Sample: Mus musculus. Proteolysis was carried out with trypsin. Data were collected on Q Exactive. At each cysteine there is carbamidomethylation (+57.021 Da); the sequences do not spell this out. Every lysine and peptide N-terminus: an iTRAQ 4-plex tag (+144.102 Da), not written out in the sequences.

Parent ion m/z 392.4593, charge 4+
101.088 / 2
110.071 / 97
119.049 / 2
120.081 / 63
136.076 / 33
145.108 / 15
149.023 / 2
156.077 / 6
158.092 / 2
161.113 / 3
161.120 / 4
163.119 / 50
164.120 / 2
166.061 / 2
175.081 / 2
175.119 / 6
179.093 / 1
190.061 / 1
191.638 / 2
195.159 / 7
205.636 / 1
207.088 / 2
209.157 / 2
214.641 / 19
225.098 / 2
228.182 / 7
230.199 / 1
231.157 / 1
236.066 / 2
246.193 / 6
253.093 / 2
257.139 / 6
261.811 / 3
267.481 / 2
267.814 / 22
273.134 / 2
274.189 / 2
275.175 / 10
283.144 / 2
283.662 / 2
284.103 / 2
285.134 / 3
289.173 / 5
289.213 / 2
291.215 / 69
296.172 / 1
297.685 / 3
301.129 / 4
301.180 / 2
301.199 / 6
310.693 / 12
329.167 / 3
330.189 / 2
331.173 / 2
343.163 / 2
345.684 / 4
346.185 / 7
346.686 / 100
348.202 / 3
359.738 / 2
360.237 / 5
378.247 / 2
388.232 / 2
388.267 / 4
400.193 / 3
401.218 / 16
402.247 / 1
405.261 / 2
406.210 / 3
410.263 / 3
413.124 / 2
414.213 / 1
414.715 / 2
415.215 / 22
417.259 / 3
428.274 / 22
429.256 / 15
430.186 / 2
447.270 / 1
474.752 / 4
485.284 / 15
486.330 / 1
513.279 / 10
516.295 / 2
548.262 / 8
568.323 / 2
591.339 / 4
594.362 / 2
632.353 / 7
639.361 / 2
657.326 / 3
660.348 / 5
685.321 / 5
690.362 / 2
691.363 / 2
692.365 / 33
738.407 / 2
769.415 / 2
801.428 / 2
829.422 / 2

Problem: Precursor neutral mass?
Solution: 1565.808 Da = 4 × (m/z − 1.00728).

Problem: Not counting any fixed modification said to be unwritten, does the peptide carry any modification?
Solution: No, there is none to report.

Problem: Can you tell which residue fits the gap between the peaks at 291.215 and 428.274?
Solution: The residue mass of histidine (H) is 137.059, which matches the gap of 137.059.

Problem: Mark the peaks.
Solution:
| m/z | ion |
|---|---|
| 291.215 | y1 |
| 428.274 | y2 |
| 214.641 | y2++ |
| 591.339 | y3 |
| 296.172 | y3++ |
| 738.407 | y4 |
| 209.157 | b1++ |
| 289.173 | b2++ |
| 692.365 | b3 |
| 346.686 | b3++ |
| 829.422 | b4 |
| 415.215 | b4++ |
| 274.189 | y1-NH3 |
| 410.263 | y2-H2O |
| 406.210 | b4-H2O++ |
| 801.428 | a4 |
| 225.098 | internal-DH-CO |
| 253.093 | internal-DH |
| 257.139 | internal-HF-CO |
| 273.134 | internal-YH-CO |
| 285.134 | internal-HF |
| 301.129 | internal-YH |
| 413.124 | internal-CDH |
| 110.071 | imm. H |
| 120.081 | imm. F |
| 136.076 | imm. Y |
| 145.108 | intact tag |

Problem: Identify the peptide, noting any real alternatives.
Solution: KCDHFYHK
Estimated probability: 0.99

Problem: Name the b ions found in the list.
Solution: b1, b2, b3 and b4.

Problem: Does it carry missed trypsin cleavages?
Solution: 1, after K1.

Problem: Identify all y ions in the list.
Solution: y1, y2, y3 and y4.

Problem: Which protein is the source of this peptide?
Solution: Probable threonine protease PRSS50 (Prss50, Q8BLH5), residues 326 to 333.